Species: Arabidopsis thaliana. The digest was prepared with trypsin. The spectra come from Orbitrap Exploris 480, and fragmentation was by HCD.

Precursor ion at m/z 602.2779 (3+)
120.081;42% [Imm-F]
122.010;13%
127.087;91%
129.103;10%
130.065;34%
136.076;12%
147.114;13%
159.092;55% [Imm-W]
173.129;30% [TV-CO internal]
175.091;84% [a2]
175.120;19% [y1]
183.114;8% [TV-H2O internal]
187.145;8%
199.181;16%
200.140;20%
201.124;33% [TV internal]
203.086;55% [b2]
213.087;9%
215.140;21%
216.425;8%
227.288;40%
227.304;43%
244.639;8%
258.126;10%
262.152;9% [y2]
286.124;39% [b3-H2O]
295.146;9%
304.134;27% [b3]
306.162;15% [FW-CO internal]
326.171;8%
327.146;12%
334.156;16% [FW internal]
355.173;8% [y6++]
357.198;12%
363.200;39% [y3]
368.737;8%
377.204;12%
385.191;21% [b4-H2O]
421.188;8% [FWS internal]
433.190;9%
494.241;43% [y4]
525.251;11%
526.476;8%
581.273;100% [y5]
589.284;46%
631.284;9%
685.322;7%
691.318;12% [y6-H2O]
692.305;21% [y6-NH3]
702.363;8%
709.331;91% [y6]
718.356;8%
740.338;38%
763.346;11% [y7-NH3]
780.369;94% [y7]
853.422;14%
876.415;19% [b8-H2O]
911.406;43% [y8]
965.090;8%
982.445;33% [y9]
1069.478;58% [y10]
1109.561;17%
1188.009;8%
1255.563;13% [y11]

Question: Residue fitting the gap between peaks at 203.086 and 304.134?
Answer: Measured gap 101.048 versus residue mass 101.048: a match to threonine (T).

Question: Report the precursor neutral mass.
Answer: (m/z − 1.00728) × 3 = 1803.812 Da.

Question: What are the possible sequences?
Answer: AMTVFWSAMAQSMTSR - 99%

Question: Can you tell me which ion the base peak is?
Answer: The ion observed at m/z 581.273 is y5. It represents the last 5 residues (SMTSR), charge 1+.

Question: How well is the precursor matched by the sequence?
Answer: The m/z should be 602.2775 in theory, so the error is +0.7 ppm.

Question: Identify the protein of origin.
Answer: 5-methyltetrahydropteroyltriglutamate--homocysteine methyltransferase 1 (MS1, O50008), residues 537 to 552 (other genes whose proteins hold it: 1).

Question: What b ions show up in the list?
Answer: b2 and b3.